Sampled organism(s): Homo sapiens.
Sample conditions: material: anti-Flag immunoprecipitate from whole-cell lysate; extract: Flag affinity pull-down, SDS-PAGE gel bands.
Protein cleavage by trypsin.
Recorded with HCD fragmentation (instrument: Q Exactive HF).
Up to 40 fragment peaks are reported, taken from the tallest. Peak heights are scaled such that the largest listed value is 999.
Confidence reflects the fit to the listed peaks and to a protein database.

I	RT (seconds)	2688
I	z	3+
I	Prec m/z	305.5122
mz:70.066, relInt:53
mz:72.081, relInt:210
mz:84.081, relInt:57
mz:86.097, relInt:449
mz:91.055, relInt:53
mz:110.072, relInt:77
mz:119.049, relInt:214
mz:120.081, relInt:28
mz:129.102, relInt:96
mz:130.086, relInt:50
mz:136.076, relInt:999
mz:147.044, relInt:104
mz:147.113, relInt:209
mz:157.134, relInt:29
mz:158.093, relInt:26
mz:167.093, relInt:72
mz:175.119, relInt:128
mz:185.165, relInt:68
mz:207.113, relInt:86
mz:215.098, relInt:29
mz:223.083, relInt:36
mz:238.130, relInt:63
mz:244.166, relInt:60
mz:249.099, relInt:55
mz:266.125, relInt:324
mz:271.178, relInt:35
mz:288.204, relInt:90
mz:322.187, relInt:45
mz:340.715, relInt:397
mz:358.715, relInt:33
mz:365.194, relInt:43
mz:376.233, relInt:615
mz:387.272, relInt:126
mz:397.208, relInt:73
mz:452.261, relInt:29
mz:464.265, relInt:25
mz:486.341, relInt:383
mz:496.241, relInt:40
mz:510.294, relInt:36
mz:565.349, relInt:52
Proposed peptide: YAH[Carbamidomethyl]VVLR (0.90)
Chemical formula: C42H67N13O10
Calculated monoisotopic mass: 913.5134 Da
Precursor mass error: +1.5 ppm
From protein: Small ribosomal subunit protein uS13 (RPS18, P62269)
Precursor neutral mass: 913.515 Da
Assigned peaks: y1 at 175.12, y2 at 288.20, y3 at 387.27, y4 at 486.34, y5(2+) at 340.72, y6(2+) at 376.23, b3(2+) at 215.10, y1-NH3 at 158.09, y2-NH3 at 271.18, a2 at 207.11, int(AH[Carbamidomethyl]-CO) at 238.13, int(AH[Carbamidomethyl]) at 266.13, int(AH[Carbamidomethyl]V) at 365.19, int(AH[Carbamidomethyl]VV) at 464.27, imm. V at 72.08, imm. L/I at 86.10, imm. H at 110.07, imm. Y at 136.08